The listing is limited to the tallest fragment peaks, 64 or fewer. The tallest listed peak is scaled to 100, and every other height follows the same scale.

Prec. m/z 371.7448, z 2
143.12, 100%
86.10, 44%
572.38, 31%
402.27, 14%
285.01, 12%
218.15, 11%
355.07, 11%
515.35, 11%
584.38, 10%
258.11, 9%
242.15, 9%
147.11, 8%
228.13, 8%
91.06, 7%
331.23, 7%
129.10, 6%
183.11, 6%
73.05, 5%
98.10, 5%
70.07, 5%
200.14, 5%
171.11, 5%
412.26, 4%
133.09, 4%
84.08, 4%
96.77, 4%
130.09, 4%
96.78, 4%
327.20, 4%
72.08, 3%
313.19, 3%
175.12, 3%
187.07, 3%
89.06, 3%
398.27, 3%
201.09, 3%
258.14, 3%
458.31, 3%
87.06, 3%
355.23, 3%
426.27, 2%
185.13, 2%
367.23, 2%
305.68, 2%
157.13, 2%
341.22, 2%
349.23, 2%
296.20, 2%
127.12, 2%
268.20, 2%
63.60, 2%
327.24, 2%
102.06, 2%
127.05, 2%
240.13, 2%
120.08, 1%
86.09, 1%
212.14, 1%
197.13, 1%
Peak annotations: 147.11: y1; 218.15: y2; 331.23: y3; 402.27: y4; 515.35: y5; 572.38: y6; 171.11: b1; 228.13: b2; 341.22: b3; 412.26: b4; 129.10: y1-H2O; 130.09: y1-NH3; 143.12: a1; 200.14: a2; 157.13: int LA-CO; 185.13: int LA; 242.15: int GLA; 355.23: int GLAL; 84.08: K-NH3 immonium; 86.10: L/I immonium
Likeliest peptide: [+57.0215]-LGLALAK, 0.45; or [+57.0215]-LGLAIAK, 0.45
Precursor neutral mass: 741.475 Da

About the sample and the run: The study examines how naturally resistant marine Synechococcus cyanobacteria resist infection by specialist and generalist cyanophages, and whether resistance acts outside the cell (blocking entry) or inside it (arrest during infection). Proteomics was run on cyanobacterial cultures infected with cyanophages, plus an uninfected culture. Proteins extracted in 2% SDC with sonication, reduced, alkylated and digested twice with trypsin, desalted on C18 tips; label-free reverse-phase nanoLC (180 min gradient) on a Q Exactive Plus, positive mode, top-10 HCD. Experimental condition: organism: Synechococcus; treatment: cyanophage infection. Digested with trypsin. Spectra were acquired by HCD fragmentation.